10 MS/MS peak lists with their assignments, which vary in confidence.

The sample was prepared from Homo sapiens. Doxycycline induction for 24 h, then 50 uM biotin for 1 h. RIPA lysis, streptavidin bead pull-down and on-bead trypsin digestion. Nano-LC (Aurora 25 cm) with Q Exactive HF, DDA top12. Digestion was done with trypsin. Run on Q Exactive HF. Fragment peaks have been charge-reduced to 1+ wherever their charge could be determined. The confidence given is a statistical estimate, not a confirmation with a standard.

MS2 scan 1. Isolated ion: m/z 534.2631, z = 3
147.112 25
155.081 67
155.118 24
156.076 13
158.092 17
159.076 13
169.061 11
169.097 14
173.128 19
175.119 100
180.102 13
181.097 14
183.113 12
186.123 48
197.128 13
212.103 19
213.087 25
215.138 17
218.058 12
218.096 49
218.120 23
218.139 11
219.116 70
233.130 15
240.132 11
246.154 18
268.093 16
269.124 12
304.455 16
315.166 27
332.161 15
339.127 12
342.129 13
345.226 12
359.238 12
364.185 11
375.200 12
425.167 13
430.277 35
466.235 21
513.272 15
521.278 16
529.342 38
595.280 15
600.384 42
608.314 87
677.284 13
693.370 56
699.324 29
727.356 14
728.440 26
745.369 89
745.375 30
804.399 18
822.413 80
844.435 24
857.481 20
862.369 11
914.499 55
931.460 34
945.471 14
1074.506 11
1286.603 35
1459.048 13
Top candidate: GKEPDETVHSFAQR, probability 99%
Protein match: Protoporphyrinogen oxidase (PPOX, P50336) | Residues: 139-152 | Residues whose order the peaks leave open: G1-K2, F11-Q13
Peak assignments:
- 175.119: y1
- 521.278: y4
- 608.314: y5
- 745.375: y6
- 844.435: y7
- 945.471: y8
- 1074.506: y9
- 595.280: y10^2+
- 1286.603: y11
- 186.123: b2
- 315.166: b3
- 158.092: y1-NH3
- 727.356: y6-H2O
- 364.185: y6-H2O^2+
- 699.324: y12-H2O^2+
- 169.097: b2-NH3
- 342.129: int. EPD

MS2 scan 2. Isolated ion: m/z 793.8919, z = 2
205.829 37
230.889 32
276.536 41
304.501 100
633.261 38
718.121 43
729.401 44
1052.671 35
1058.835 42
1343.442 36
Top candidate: GDVGTAGSVGGTGEPGLR, probability 60%
Peak assignments:
- 729.401: y7

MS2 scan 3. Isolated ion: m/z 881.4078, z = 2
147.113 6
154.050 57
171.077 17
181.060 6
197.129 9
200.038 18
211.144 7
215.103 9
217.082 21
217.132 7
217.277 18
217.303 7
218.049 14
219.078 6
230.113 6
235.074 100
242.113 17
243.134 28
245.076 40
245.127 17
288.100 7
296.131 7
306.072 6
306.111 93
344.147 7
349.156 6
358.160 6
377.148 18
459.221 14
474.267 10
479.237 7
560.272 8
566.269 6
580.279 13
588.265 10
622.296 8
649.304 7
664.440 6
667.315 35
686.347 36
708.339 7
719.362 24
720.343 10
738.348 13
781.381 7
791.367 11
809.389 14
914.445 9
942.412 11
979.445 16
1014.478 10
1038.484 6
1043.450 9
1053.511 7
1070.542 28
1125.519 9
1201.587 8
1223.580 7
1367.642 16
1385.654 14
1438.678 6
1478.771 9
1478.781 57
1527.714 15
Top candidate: SM[+15.9949]AASGNLGHTPFVDEL, probability 90%
Protein match: Cytochrome b-c1 complex subunit 2, mitochondrial (UQCRC2, P22695) | Residues: 437-453 | Residues whose order the peaks leave open: S1-M2, S5-L8, P12-L17
Peak assignments:
- 719.362: y6
- 479.237: y8^2+
- 1014.478: y9
- 1385.654: y13
- 1527.714: y15
- 235.074: b2
- 306.111: b3
- 377.148: b4
- 942.412: b10
- 1043.450: b11
- 243.134: y2-H2O
- 358.160: y3-H2O
- 1367.642: y13-H2O
- 1438.678: y14-H2O
- 720.343: y14-NH3^2+
- 171.077: b2-CH4SO
- 242.113: b3-CH4SO
- 288.100: b3-H2O
- 1223.580: b13-CH4SO
- 349.156: a4
- 230.113: int. AAS
- 344.147: int. VDE
- 459.221: int. PFVD
- 588.265: int. PFVDE

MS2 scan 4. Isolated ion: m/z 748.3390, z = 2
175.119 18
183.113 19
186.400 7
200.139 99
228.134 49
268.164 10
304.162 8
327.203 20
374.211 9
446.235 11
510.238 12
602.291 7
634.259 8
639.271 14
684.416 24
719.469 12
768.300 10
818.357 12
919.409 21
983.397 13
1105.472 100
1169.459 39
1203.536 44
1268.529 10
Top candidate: NLVGETNEETSM[+15.9949]R, probability 99%
Protein match: ATP-dependent RNA helicase DHX8 (DHX8, Q14562) | Residues: 353-365 | Residues whose order the peaks leave open: N1-L2, G4-E5, T6-E8, T10-M12
Peak assignments:
- 175.119: y1
- 510.238: y4
- 639.271: y5
- 983.397: y8
- 1169.459: y10
- 1268.529: y11
- 228.134: b2
- 327.203: b3
- 446.235: y4-CH4SO
- 818.357: y7-CH4SO
- 919.409: y8-CH4SO
- 1105.472: y10-CH4SO
- 200.139: a2

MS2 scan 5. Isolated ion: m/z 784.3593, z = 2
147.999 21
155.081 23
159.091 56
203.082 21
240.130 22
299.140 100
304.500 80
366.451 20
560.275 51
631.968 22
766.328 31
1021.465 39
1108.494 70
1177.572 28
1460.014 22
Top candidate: DAKTGSIEDDPEYK, probability 60%
Peak assignments:
- 766.328: y6
- 560.275: b6

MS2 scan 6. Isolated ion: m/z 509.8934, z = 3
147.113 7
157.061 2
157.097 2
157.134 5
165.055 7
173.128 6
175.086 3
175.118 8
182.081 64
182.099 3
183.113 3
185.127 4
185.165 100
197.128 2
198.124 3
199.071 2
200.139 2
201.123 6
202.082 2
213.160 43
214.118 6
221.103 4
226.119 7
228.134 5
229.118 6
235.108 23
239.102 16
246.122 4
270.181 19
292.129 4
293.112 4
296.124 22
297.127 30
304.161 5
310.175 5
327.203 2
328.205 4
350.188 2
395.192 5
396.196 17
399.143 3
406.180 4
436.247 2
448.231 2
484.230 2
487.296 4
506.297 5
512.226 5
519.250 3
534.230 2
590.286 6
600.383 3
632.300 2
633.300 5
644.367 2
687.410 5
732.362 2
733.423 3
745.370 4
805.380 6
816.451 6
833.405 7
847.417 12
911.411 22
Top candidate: SLM[+15.9949]EM[+15.9949]EGKEDAQK, probability 90%
Protein match: Teashirt homolog 1 (TSHZ1, Q6ZSZ6) | Residues: 293-305 | Residues whose order the peaks leave open: S1-L2, M3-K8, D10-Q12
Peak assignments:
- 147.113: y1
- 590.286: y5
- 201.123: b2
- 534.230: b9^2+
- 183.113: b2-H2O
- 173.128: a2

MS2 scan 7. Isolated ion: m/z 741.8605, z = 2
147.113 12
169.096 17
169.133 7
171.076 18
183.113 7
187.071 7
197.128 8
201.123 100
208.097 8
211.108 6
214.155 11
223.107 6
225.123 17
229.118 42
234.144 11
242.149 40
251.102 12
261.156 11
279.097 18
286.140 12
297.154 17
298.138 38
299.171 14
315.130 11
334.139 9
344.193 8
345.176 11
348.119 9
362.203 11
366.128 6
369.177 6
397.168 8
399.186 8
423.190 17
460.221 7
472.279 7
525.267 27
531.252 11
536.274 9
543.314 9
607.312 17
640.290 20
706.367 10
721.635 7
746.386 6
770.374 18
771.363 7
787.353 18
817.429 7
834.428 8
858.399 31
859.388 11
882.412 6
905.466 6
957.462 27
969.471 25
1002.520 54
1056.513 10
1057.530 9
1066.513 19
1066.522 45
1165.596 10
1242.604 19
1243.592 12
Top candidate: DLSTPAQYALM[+15.9949]EK, probability 99%
Protein match: Ras-related protein Rab-34 (RAB34, Q9BZG1) | Residues: 169-181 | Residues whose order the peaks leave open: D1-L2, S3-T4, A6-Q7, M11-E12
Peak assignments:
- 147.113: y1
- 423.190: y3
- 536.274: y4
- 607.312: y5
- 770.374: y6
- 969.471: y8
- 1066.522: y9
- 229.118: b2
- 472.279: y4-CH4SO
- 543.314: y5-CH4SO
- 905.466: y8-CH4SO
- 1002.520: y9-CH4SO
- 211.108: b2-H2O
- 298.138: b3-H2O
- 399.186: b4-H2O
- 858.399: b8-H2O
- 859.388: b8-NH3
- 201.123: a2
- 286.140: int. STP
- 297.154: int. PAQ
- 460.221: int. PAQY
- 531.252: int. PAQYA

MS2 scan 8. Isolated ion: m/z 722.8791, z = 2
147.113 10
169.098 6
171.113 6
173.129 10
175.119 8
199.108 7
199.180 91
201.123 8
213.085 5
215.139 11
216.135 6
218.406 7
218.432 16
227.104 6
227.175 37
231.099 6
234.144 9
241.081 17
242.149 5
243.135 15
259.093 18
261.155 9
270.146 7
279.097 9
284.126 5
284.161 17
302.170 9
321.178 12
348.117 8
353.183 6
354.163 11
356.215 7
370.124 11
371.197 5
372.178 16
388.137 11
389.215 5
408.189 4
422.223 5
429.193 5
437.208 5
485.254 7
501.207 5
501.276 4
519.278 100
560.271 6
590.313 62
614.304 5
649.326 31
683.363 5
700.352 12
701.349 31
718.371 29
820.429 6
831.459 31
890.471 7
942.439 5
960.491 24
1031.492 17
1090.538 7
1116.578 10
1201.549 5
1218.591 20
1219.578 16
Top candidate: LLEEEIQAPTSSK, probability 99%
Protein match: RNA polymerase II-associated factor 1 homolog (PAF1, Q8N7H5) | Residues: 107-119 | Residues whose order the peaks leave open: none
Peak assignments:
- 147.113: y1
- 234.144: y2
- 321.178: y3
- 422.223: y4
- 519.278: y5
- 590.313: y6
- 718.371: y7
- 831.459: y8
- 960.491: y9
- 1218.591: y11
- 227.175: b2
- 356.215: b3
- 485.254: b4
- 614.304: b5
- 216.135: y2-H2O
- 501.276: y5-H2O
- 700.352: y7-H2O
- 701.349: y7-NH3
- 1201.549: y11-NH3
- 199.180: a2
- 169.098: int. AP
- 171.113: int. PT-CO
- 199.108: int. PT
- 215.139: int. LE-CO
- 231.099: int. EE-CO
- 241.081: int. EE-H2O
- 242.149: int. IQ
- 243.135: int. LE
- 259.093: int. EE
- 270.146: int. APT
- 354.163: int. LEE-H2O
- 370.124: int. EEE-H2O
- 372.178: int. LEE
- 388.137: int. EEE

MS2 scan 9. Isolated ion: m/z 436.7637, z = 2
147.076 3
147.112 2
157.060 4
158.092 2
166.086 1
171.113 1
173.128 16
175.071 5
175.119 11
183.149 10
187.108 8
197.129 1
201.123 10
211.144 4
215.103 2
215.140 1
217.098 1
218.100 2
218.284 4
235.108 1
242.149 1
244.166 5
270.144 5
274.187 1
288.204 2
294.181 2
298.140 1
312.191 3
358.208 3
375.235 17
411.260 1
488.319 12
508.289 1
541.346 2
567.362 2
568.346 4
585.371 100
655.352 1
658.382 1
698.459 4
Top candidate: SSIPITVR, probability 99%
Protein match: DNA replication licensing factor MCM5 (MCM5, P33992) | Residues: 604-611 | Residues whose order the peaks leave open: none
Peak assignments:
- 175.119: y1
- 274.187: y2
- 375.235: y3
- 488.319: y4
- 585.371: y5
- 698.459: y6
- 175.071: b2
- 158.092: y1-NH3
- 358.208: y3-NH3
- 567.362: y5-H2O
- 568.346: y5-NH3
- 157.060: b2-H2O
- 270.144: b3-H2O
- 147.076: a2
- 173.128: int. SI-CO
- 183.149: int. IP-CO
- 197.129: int. IT-H2O
- 201.123: int. SI
- 211.144: int. IP
- 215.140: int. IT
- 294.181: int. PIT-H2O
- 312.191: int. PIT
- 411.260: int. SIPI

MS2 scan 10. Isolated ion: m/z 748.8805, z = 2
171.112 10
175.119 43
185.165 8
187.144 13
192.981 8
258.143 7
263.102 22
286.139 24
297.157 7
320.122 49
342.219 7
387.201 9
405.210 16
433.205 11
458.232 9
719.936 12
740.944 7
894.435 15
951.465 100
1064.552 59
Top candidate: FDGLLGFPGGFVDR, probability 90%
Protein match: Tudor-interacting repair regulator protein (NUDT16L1, Q9BRJ7) | Residues: 56-69 | Residues whose order the peaks leave open: F1-D2, F7-D13
Peak assignments:
- 175.119: y1
- 894.435: y8
- 951.465: y9
- 1064.552: y10
- 263.102: b2
- 320.122: b3
- 433.205: b4
- 405.210: a4
- 171.112: int. GL
- 286.139: int. DGL